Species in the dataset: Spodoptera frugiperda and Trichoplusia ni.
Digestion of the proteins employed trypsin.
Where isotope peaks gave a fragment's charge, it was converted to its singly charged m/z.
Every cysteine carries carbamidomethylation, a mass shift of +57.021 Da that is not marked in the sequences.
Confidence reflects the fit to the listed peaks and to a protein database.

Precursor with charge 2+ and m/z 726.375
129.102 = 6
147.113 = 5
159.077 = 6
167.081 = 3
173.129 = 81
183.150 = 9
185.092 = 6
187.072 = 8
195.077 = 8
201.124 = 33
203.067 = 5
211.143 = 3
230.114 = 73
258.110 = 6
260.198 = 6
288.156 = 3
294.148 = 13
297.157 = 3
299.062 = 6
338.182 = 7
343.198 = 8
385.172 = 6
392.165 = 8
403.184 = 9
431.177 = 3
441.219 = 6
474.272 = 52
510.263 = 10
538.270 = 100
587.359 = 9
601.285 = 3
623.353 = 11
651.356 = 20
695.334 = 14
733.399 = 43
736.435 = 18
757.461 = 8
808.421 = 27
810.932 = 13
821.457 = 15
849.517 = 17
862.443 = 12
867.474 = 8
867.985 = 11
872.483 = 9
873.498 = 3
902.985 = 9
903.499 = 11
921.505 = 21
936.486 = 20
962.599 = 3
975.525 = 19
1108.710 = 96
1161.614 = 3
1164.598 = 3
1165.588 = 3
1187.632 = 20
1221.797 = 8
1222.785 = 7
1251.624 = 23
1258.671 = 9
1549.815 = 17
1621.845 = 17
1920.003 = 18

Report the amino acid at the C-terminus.
That is lysine (K).

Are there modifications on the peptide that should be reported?
Yes, this peptide carries oxidation on M12.

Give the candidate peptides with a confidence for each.
  SISDLDGLLPFM(+15.99)K (confidence 99%)

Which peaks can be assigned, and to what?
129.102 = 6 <y1-18>
147.113 = 5 <y1>
159.077 = 6 <none>
167.081 = 3 <none>
173.129 = 81 <a2>
183.150 = 9 <none>
185.092 = 6 <none>
187.072 = 8 <none>
195.077 = 8 <none>
201.124 = 33 <b2>
203.067 = 5 <none>
211.143 = 3 <none>
230.114 = 73 <none>
258.110 = 6 <none>
260.198 = 6 <none>
288.156 = 3 <b3>
294.148 = 13 <y2>
297.157 = 3 <none>
299.062 = 6 <none>
338.182 = 7 <none>
343.198 = 8 <none>
385.172 = 6 <b4-18>
392.165 = 8 <internal-PFM(+15.99)>
403.184 = 9 <b4>
431.177 = 3 <internal-SDLD>
441.219 = 6 <y3>
474.272 = 52 <y4-64>
510.263 = 10 <none>
538.270 = 100 <y4>
587.359 = 9 <y5-64>
601.285 = 3 <none>
623.353 = 11 <none>
651.356 = 20 <y5>
695.334 = 14 <none>
733.399 = 43 <none>
736.435 = 18 <none>
757.461 = 8 <y7-64>
808.421 = 27 <none>
810.932 = 13 <none>
821.457 = 15 <y7>
849.517 = 17 <none>
862.443 = 12 <none>
867.474 = 8 <none>
867.985 = 11 <none>
872.483 = 9 <y8-64>
873.498 = 3 <none>
902.985 = 9 <none>
903.499 = 11 <none>
921.505 = 21 <none>
936.486 = 20 <y8>
962.599 = 3 <none>
975.525 = 19 <none>
1108.710 = 96 <none>
1161.614 = 3 <none>
1164.598 = 3 <y10>
1165.588 = 3 <none>
1187.632 = 20 <y11-64>
1221.797 = 8 <none>
1222.785 = 7 <none>
1251.624 = 23 <y11>
1258.671 = 9 <none>
1549.815 = 17 <none>
1621.845 = 17 <none>
1920.003 = 18 <none>